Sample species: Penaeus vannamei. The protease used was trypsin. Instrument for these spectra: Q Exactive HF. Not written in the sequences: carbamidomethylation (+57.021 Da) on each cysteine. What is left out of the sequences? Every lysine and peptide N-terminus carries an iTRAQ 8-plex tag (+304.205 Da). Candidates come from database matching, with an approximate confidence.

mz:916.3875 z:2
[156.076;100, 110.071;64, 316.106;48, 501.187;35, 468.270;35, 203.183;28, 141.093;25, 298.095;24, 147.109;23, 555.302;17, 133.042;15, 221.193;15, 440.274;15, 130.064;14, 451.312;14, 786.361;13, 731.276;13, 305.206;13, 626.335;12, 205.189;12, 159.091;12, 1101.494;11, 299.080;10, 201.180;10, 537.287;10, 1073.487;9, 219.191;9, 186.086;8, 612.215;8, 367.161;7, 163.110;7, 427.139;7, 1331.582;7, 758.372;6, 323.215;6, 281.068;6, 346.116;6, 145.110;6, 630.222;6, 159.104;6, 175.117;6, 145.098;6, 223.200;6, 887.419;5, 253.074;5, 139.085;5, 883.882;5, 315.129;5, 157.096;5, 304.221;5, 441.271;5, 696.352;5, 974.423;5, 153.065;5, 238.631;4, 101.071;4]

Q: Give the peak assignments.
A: 156.076 [y1], 316.106 [y2], 501.187 [y4], 630.222 [y5], 731.276 [y6], 468.270 [b1], 555.302 [b2], 626.335 [b3], 786.361 [b4], 1101.494 [b6], 1331.582 [b8], 298.095 [y2-H2O], 427.139 [y3-NH3], 612.215 [y5-H2O], 440.274 [a1], 758.372 [a4], 186.086 [GQ internal], 315.129 [EGQ internal], 346.116 [GQC internal], 101.071 [Imm-Q], 110.071 [Imm-H], 133.042 [Imm-C(cam)], 159.091 [Imm-W]

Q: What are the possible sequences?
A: YSACEWTEGQCH
Est. probability: 99%
Runners-up: nothing close